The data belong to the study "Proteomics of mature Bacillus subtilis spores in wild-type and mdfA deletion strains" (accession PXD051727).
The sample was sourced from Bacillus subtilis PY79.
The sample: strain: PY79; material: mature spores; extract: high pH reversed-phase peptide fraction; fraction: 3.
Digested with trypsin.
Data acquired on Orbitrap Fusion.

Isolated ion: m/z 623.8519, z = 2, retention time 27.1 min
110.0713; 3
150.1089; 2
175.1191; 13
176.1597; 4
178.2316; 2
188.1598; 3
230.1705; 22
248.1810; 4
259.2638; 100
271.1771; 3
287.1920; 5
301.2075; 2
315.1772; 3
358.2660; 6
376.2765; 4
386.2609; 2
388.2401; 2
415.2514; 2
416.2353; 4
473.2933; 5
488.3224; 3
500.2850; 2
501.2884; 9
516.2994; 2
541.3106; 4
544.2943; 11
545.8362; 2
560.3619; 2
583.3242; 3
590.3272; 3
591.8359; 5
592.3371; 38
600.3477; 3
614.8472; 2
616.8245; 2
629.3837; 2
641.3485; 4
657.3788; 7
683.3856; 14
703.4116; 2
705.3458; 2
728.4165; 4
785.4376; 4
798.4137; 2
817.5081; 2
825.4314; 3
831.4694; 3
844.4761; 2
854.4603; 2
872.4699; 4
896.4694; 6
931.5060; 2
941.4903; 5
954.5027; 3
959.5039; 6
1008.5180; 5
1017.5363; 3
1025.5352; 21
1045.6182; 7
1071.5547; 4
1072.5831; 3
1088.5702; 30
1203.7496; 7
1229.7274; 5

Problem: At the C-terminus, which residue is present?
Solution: Arginine, written R.

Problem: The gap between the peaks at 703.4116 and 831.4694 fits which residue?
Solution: It works out to 128.0578, which fits glutamine (Q) (residue mass 128.0586).

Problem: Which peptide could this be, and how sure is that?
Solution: [TMT6plex]-GEQIAGSSIR - almost certain

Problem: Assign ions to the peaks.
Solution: 175.12 (y1); 230.17 (tag ion); 271.18 (y2-NH3); 287.19 (b1); 388.24 (a2); 416.24 (b2); 516.30 (a3); 544.29 (b3); 590.33 (y6); 614.85 (prec-H2O++); 629.38 (a4); 657.38 (b4); 703.41 (y7); 728.42 (b5); 785.44 (b6); 831.47 (y8); 844.48 (a7); 854.46 (b7-H2O); 872.47 (b7); 931.51 (a8); 941.49 (b8-H2O); 959.50 (b8); 1072.58 (b9)

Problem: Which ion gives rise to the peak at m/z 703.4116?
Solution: The annotation at m/z 703.4116 is y7, which stands for the last 7 residues (IAGSSIR), charge 1+.

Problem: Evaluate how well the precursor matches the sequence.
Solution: The mass error is +1.0 ppm, as the calculated m/z is 623.8513.

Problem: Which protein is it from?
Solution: Putative cysteine desulfurase IscS 2 (iscS2, O34874), residues 341 to 350.